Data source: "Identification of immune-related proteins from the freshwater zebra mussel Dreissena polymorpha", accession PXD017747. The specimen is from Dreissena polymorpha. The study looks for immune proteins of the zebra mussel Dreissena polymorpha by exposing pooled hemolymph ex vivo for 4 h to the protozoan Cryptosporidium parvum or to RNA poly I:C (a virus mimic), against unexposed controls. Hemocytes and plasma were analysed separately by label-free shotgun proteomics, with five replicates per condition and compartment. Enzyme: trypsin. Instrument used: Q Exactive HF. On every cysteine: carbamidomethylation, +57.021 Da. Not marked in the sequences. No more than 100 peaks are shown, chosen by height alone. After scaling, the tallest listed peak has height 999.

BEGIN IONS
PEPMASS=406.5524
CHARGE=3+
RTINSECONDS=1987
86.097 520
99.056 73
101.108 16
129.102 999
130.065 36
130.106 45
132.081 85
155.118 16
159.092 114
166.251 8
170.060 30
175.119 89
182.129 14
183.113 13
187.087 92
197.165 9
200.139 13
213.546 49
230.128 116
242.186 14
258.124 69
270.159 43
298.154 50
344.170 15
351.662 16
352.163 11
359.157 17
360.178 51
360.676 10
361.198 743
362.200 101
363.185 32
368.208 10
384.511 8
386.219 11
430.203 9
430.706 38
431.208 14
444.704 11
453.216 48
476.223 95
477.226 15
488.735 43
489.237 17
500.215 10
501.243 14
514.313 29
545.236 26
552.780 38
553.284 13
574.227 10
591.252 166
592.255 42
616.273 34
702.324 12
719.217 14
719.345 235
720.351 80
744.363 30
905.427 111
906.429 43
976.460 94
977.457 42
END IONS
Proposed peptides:
1) IKAWKDDWR (confidence 99%)
Mods: none
Elemental formula: C57H84N16O14
Precursor error: +0.1 ppm
Matched intensity: 64%
Bond coverage: 8 of 8
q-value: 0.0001
Measured neutral mass: 1216.635 Da
Fragment ions: 86.10 imm(L/I) | 101.11 imm(K) | 159.09 imm(W) | 175.12 y1 | 200.14 int KA | 230.13 int AW-CO | 242.19 b2 | 258.12 int AW | 344.17 y2-NH3 | 351.66 y5-NH3^2 | 352.16 y5-NH3^2+i | 359.16 int KDD | 360.18 y5^2 | 360.68 y5^2+i | 361.20 y2 | 362.20 y2+i | 386.22 int KAW | 444.70 y6-NH3^2 | 453.22 y6^2 | 476.22 y3 | 477.23 y3+i | 488.74 y7^2 | 489.24 y7^2+i | 501.24 int AWKD | 514.31 int KAWK | 545.24 int WKDD | 552.78 y8^2 | 553.28 y8^2+i | 574.23 y4-NH3 | 591.25 y4 | 592.26 y4+i | 702.32 y5-NH3 | 719.35 y5 | 720.35 y5+i | 905.43 y6 | 906.43 y6+i | 976.46 y7 | 977.46 y7+i